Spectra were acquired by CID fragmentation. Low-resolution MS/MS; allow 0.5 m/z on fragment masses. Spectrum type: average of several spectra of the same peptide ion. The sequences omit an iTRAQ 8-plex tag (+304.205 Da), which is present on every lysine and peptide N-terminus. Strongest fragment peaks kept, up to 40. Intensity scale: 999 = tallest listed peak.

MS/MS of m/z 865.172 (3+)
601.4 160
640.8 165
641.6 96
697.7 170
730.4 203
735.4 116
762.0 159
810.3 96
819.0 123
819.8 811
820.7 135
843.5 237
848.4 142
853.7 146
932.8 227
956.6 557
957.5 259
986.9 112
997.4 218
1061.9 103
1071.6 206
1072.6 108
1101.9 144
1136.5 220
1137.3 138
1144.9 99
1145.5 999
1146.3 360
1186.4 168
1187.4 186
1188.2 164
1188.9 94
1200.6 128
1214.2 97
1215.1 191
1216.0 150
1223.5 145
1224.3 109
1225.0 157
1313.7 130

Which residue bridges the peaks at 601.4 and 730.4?
The distance between the peaks is 129.0, which fits the residue mass of glutamate (E), 129.0.

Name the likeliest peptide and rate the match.
STELLKLEDLIEQLNAR
Probability: 0.99
Not ruled out: n/a

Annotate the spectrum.
601.4 is y5, 730.4 is y6, 843.5 is y7, 956.6 is y8, 1071.6 is y9, 1200.6 is y10, 1313.7 is y11, 986.9 is y14++, 1101.9 is y16++, 735.4 is b4, 848.4 is b5, 640.8 is b6++, 697.7 is b7++, 762.0 is b8++, 819.8 is b9++, 932.8 is b11++, 997.4 is b12++, 957.5 is y8 iso1, 1072.6 is y9 iso1

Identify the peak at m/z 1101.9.
For m/z 1101.9, the assignment is y16++: the last 16 residues (TELLKLEDLIEQLNAR), charge 2+.

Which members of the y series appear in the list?
y5, y6, y7, y8, y9, y10, y11, y14 and y16.